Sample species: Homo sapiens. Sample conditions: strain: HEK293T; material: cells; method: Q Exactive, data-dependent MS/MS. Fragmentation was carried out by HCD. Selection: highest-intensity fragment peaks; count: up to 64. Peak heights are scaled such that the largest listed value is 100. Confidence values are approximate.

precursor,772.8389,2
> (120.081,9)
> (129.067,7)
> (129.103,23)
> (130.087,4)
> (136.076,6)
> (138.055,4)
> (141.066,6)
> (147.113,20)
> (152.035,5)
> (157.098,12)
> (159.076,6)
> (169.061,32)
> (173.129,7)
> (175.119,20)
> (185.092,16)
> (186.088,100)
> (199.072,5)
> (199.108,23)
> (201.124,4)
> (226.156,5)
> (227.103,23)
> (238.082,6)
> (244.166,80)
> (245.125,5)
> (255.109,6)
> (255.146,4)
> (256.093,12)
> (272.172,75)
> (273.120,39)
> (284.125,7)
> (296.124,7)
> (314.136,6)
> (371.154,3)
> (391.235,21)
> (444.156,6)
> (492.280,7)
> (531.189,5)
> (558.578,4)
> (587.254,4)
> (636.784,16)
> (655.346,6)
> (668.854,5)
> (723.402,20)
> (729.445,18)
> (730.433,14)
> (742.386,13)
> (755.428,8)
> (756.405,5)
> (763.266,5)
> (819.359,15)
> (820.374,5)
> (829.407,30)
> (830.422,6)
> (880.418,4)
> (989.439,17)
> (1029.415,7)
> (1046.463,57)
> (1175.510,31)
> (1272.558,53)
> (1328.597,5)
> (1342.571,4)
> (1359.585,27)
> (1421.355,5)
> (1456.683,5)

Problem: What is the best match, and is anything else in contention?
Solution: GQSPEGC[Carbamidomethyl]SSYTFPK
Assignment confidence: very high, 99%

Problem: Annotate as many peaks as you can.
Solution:
| m/z | ion |
|---|---|
| 120.081 | Imm-F |
| 129.103 | y1-18 |
| 130.087 | y1-17 |
| 136.076 | Imm-Y |
| 147.113 | y1 |
| 157.098 | SP-28 internal |
| 169.061 | b2-17 |
| 185.092 | SP internal |
| 186.088 | b2 |
| 199.108 | PE-28 internal |
| 226.156 | y2-18 |
| 227.103 | PE internal |
| 244.166 | y2 |
| 245.125 | a3 |
| 255.109 | b3-18 |
| 256.093 | b3-17 |
| 273.120 | b3 |
| 284.125 | PEG internal |
| 296.124 | SPE-18 internal |
| 314.136 | SPE internal |
| 371.154 | SPEG internal |
| 391.235 | y3 |
| 444.156 | PEGC[Carbamidomethyl] internal |
| 492.280 | y4 |
| 531.189 | PEGC[Carbamidomethyl]S internal |
| 636.784 | y11^2+ |
| 655.346 | y5 |
| 742.386 | y6 |
| 829.407 | y7 |
| 989.439 | y8 |
| 1046.463 | y9 |
| 1175.510 | y10 |
| 1272.558 | y11 |
| 1342.571 | y12-17 |
| 1359.585 | y12 |

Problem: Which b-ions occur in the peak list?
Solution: b2 and b3.

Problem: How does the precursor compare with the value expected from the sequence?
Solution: The error is +1.3 ppm, given a calculated m/z of 772.8379.

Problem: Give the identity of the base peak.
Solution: The peak at m/z 186.088 is b2: the first 2 residues (GQ), charge 1+.

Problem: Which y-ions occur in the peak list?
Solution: y1, y2, y3, y4, y5, y6, y7, y8, y9, y10, y11 and y12.